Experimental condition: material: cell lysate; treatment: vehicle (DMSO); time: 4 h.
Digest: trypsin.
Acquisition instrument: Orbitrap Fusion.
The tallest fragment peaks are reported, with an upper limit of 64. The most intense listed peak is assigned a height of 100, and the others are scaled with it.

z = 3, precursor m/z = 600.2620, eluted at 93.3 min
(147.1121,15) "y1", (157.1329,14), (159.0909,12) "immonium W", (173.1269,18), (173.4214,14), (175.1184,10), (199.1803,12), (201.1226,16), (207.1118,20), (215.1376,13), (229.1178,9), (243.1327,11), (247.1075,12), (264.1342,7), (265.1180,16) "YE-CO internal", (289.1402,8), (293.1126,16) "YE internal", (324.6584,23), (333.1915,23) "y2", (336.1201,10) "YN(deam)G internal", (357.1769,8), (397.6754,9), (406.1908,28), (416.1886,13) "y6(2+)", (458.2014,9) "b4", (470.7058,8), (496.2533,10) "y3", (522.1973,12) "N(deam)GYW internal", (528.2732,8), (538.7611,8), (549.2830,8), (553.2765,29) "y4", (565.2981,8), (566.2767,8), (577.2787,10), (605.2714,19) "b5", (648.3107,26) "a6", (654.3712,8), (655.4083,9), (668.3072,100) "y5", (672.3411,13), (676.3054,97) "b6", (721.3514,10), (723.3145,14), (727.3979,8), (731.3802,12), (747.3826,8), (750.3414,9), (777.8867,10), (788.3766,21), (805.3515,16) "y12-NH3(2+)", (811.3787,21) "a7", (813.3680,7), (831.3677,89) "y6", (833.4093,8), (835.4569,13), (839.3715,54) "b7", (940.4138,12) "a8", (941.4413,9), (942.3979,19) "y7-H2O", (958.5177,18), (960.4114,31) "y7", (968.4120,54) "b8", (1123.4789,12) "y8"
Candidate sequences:
* GDREFAYEYN(deam)GYWK (near certain)
Modifications: deamidation on N10; Chemical formula: C84H107N19O26; Precursor mass error: +0.4 ppm; Explained intensity: 61%; Cleavages seen: 10 of 13; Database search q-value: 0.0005; Measured neutral mass: 1797.764 Da